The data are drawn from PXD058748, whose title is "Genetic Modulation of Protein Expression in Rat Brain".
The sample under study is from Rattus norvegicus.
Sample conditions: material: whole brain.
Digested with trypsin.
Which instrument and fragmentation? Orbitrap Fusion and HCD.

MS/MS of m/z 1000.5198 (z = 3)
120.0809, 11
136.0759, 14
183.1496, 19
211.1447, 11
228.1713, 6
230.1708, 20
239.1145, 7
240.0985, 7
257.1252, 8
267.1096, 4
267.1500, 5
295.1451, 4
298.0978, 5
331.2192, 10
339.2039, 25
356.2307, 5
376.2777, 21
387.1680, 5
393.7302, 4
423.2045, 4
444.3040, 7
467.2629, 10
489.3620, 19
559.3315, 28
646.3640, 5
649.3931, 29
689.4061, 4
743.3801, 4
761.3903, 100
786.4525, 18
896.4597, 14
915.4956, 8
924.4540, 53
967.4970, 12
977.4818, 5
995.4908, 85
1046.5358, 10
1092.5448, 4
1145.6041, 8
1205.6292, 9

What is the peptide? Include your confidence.
  (tmt)-TLDSDYAPLQQFFVVMEHC(cam)LK(tmt)	0.99

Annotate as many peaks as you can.
120.0809: immonium F; 136.0759: immonium Y; 183.1496: internal PL-CO; 211.1447: internal PL; 230.1708: tag ion; 239.1145: internal EH-CO; 257.1252: internal QQ; 267.1096: internal EH; 267.1500: internal FF-CO; 295.1451: internal FF; 298.0978: internal HC(cam); 331.2192: b1; 339.2039: internal PLQ; 376.2777: y1; 393.7302: y4^2+; 423.2045: internal QFF; 444.3040: b2; 467.2629: internal PLQQ; 489.3620: y2; 559.3315: b3; 646.3640: b4; 649.3931: y3; 743.3801: b5-H2O; 761.3903: b5; 786.4525: y4; 896.4597: a6; 915.4956: y5; 924.4540: b6; 967.4970: a7; 977.4818: b7-H2O; 995.4908: b7; 1046.5358: y6; 1092.5448: b8; 1145.6041: y7; 1205.6292: b9

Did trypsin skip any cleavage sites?
None were missed.

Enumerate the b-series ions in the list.
b1, b2, b3, b4, b5, b6, b7, b8 and b9.

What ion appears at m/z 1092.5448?
The peak at m/z 1092.5448 is b8: the first 8 residues (TLDSDYAP), charge 1+.